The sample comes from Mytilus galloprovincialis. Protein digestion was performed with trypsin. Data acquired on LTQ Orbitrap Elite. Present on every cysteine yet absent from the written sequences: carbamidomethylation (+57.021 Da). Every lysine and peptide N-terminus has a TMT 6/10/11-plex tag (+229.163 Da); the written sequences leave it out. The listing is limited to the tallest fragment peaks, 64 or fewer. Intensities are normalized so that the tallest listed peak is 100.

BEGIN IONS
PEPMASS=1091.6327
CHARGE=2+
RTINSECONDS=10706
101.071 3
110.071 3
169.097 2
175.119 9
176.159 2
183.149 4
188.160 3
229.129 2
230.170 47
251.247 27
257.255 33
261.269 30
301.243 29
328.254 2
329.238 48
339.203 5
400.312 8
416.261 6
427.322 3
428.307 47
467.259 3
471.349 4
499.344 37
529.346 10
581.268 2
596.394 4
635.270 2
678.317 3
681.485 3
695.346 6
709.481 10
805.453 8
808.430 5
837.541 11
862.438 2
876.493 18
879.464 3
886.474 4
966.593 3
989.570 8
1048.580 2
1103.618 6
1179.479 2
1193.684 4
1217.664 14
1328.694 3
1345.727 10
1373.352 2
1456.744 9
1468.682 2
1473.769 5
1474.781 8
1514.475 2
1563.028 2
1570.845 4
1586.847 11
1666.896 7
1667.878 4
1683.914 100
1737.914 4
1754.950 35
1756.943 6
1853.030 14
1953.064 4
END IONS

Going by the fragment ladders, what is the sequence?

The precursor m/z of 1091.6327 at charge 2+ translates to a neutral mass of 2181.251 Da.

y ladder, starting at 19.018 for water plus a proton, read from the C-terminus:
y1 175.119: +156.101 = R
y? 416.261: +241.142 = possibly L/I + Q (order not shown)
y? 529.346: +113.085 = L/I
y? 805.453: +276.107 = possibly E + F (order not shown)
y? 876.493: +71.040 = A
y? 989.570: +113.077 = L/I
y? 1103.618: +114.048 = N
y? 1217.664: +114.046 = N
y? 1345.727: +128.063 = Q
y? 1473.769: +128.042 = Q
y? 1586.847: +113.078 = L/I
y? 1683.914: +97.067 = P
y? 1754.950: +71.036 = A
End of the y ladder to MH+: 427.31 = maybe V + V, after taking off the terminal +229.16

b series | from N-terminus | start H+ (1.007):
b1 329.238: +328.231 = V with the terminal +229.16
b2 428.307: +99.069 = V
b3 499.344: +71.037 = A
b4 596.394: +97.050 = P
b5 709.481: +113.087 = L/I
b6 837.541: +128.060 = Q
b? 1193.684: +356.143 = a gap, left open

Putting the steps together: VVAPLQQNNLA(276.107 Da)L(241.142 Da)R. This is not a full sequence. Mass does not tell L from I, so L stands for either.

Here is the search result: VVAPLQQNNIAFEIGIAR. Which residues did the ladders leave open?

276.107: FE, 276.111 by calculation
241.142: GIA, 241.143 by calculation
Peptide mass: 2181.247 Da (calculated).

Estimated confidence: 99%
Fragment assignments:
Imm-Q	101.071
AP internal	169.097
y1	175.119
y2-17	229.129
intact tag	230.170
a1	301.243
b1	329.238
PLQ internal	339.203
a2	400.312
y4	416.261
b2	428.307
PLQQ internal	467.259
a3	471.349
b3	499.344
y5	529.346
b4	596.394
a5	681.485
PLQQNN internal	695.346
b5	709.481
y7	805.453
b6	837.541
y8	876.493
y9	989.570
y10	1103.618
b9	1193.684
y11	1217.664
y12-17	1328.694
y12	1345.727
y13-17	1456.744
y13	1473.769
y13 isotope	1474.781
y14	1586.847
y15-17	1666.896
y15	1683.914
y16-17	1737.914
y16	1754.950